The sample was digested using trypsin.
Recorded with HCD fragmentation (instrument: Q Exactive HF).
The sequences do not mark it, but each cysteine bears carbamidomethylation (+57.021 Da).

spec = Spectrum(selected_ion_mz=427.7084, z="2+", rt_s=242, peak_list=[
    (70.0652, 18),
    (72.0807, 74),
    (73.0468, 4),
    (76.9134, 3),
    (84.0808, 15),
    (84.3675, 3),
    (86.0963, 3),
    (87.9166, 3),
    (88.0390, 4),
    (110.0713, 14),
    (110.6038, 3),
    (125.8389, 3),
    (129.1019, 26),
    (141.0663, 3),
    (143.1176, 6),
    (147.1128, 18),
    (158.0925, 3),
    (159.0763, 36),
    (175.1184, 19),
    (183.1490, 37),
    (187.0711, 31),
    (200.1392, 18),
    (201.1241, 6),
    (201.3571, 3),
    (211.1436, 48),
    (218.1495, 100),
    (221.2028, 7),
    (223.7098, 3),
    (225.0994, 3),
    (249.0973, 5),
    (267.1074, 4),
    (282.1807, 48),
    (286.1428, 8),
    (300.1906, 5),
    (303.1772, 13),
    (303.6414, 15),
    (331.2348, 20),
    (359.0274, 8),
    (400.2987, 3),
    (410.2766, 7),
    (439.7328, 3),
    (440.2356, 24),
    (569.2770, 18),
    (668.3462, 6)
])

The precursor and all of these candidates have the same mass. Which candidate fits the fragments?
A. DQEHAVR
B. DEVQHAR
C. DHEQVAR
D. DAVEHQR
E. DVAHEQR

D, DAVEHQR.

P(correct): 98%
Peak identities: {"y(1)": 175.1184, "y(2)": 303.1772, "y(3)": 440.2356, "y(4)": 569.2770, "y(5)": 668.3462, "b(2)": 187.0711, "b(3)": 286.1428, "y(1)-NH3": 158.0925, "a(1)": 88.0390, "a(2)": 159.0763, "immonium V": 72.0807, "immonium H": 110.0713}